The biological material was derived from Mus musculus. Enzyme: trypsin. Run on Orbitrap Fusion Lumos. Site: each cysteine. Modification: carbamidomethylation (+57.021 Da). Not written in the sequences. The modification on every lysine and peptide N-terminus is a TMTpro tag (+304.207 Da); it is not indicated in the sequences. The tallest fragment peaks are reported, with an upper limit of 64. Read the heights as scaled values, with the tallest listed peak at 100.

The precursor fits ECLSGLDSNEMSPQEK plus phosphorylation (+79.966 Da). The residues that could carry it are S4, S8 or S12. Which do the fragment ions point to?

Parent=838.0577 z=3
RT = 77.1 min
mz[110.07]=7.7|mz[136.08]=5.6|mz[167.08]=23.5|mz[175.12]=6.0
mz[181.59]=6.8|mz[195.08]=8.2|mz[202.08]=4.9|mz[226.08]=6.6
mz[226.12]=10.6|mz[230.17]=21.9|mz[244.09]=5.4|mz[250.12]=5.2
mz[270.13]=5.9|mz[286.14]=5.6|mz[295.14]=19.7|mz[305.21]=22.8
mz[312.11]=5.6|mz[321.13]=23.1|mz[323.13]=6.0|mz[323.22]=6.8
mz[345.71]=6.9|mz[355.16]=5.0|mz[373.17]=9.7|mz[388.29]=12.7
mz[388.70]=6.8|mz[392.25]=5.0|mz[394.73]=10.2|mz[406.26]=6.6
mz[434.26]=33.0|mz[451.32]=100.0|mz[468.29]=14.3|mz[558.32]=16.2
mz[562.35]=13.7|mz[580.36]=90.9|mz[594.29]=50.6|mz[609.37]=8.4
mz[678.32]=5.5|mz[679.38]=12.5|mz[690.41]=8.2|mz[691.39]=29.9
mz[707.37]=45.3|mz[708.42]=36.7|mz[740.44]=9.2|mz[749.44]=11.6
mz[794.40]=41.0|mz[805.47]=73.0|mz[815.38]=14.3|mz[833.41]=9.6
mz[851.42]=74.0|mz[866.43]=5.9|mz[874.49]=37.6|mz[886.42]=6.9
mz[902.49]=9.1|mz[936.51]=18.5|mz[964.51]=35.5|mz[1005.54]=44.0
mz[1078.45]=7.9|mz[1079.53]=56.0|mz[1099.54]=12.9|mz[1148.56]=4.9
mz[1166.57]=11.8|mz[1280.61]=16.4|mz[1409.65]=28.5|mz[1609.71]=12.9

S12 is the site: ECLSGLDSNEMS(+79.97)PQEK. Ion evidence (b8 at 1166.57, b9 at 1280.61 and b10 at 1409.65) fits S12, not S8. Modification at S12 explains b4 at 794.40, b5 at 851.42 and b7 at 1079.53; modification at S4 does not.

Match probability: 99%
Peak identities:
| m/z | ion |
|---|---|
| 202.08 | internal-SN |
| 226.08 | internal-NE-H2O |
| 226.12 | internal-PQ |
| 244.09 | internal-NE |
| 286.14 | internal-GLD |
| 305.21 | tag ion |
| 345.71 | y3-H2O^2+ |
| 355.16 | internal-PQE |
| 373.17 | internal-SGLD |
| 394.73 | y4-NH3^2+ |
| 406.26 | a1 |
| 434.26 | b1 |
| 451.32 | y1 |
| 562.35 | y2-H2O |
| 580.36 | y2 |
| 594.29 | b2 |
| 679.38 | a3 |
| 690.41 | y3-H2O |
| 691.39 | y3-NH3 |
| 707.37 | b3 |
| 708.42 | y3 |
| 794.40 | b4 |
| 805.47 | y4 |
| 833.41 | b5-H2O |
| 851.42 | b5 |
| 874.49 | y5-H3PO4 |
| 936.51 | a6 |
| 964.51 | b6 |
| 1005.54 | y6-H3PO4 |
| 1079.53 | b7 |
| 1148.56 | b8-H2O |
| 1166.57 | b8 |
| 1280.61 | b9 |
| 1409.65 | b10 |
| 1609.71 | b12-H3PO4 |